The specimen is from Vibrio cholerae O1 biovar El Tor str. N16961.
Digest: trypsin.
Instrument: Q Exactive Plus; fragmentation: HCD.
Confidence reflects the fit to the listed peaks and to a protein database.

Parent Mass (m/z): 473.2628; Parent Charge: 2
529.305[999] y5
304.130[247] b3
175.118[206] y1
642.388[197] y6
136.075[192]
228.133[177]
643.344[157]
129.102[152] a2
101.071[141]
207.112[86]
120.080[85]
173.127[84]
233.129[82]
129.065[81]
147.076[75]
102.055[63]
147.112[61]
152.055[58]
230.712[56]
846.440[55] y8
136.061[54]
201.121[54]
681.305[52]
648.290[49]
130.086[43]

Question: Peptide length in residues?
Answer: 9 residues.

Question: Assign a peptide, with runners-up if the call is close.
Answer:
- VGM[Oxidation]IPASVR (confident)

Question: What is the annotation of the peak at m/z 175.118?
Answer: You are looking at y1 at m/z 175.118, which corresponds to the last residue (R), charge 1+.

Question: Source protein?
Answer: Alanine dehydrogenase (VC_1905, Q9KQU3), residues 16 to 24.